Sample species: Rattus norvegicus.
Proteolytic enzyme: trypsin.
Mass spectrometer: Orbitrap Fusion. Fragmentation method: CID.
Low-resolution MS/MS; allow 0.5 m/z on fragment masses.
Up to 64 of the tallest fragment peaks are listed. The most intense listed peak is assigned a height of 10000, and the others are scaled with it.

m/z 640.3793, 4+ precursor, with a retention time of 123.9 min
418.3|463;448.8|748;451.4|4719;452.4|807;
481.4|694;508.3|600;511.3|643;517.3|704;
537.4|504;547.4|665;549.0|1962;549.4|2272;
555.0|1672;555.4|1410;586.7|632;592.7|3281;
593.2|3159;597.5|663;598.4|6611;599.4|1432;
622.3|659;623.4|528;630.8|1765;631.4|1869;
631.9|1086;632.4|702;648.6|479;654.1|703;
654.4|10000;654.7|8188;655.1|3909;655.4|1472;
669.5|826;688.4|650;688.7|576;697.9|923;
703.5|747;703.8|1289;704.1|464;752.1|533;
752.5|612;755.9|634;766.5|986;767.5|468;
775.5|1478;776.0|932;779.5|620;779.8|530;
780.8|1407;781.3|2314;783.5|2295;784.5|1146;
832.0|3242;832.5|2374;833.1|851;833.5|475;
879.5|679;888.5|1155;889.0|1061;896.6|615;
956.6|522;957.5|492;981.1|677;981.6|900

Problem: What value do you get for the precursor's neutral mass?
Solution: That works out to 2557.488 Da: (m/z − 1.00728) × 4.

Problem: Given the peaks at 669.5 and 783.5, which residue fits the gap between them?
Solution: A residue mass of 114.0, that of asparagine (N), matches the observed gap of 114.0.

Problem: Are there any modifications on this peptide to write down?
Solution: Yes, list an iTRAQ 8-plex tag on the N-terminus, an iTRAQ 8-plex tag on K2 and an iTRAQ 8-plex tag on K15.

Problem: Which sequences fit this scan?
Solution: [+304.2054]-LK[+304.2054]GADPEETILNAFK[+304.2054]
ID confidence: confident, 99%

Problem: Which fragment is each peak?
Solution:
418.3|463 b1;448.8|748 ?;451.4|4719 y1;452.4|807 y1 13C;
481.4|694 ?;508.3|600 ?;511.3|643 ?;517.3|704 ?;
537.4|504 ?;547.4|665 ?;549.0|1962 ?;549.4|2272 ?;
555.0|1672 ?;555.4|1410 ?;586.7|632 ?;592.7|3281 ?;
593.2|3159 ?;597.5|663 ?;598.4|6611 y2;599.4|1432 y2 13C;
622.3|659 ?;623.4|528 ?;630.8|1765 ?;631.4|1869 ?;
631.9|1086 ?;632.4|702 ?;648.6|479 ?;654.1|703 ?;
654.4|10000 ?;654.7|8188 ?;655.1|3909 ?;655.4|1472 ?;
669.5|826 y3;688.4|650 ?;688.7|576 ?;697.9|923 ?;
703.5|747 ?;703.8|1289 ?;704.1|464 ?;752.1|533 ?;
752.5|612 ?;755.9|634 ?;766.5|986 y4-NH3 or b9-H2O²⁺;767.5|468 ?;
775.5|1478 b9²⁺;776.0|932 ?;779.5|620 ?;779.8|530 ?;
780.8|1407 ?;781.3|2314 ?;783.5|2295 y4;784.5|1146 y4 13C;
832.0|3242 b10²⁺;832.5|2374 ?;833.1|851 ?;833.5|475 ?;
879.5|679 ?;888.5|1155 b11²⁺;889.0|1061 ?;896.6|615 y5;
956.6|522 ?;957.5|492 ?;981.1|677 b13²⁺;981.6|900 ?

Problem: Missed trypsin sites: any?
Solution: Missed cleavage count: 1; located after K2.

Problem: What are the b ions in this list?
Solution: b1, b9, b10, b11 and b13.

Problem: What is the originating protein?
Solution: Myosin regulatory light chain 2, ventricular/cardiac muscle isoform (Myl2, P08733), residues 90 to 104.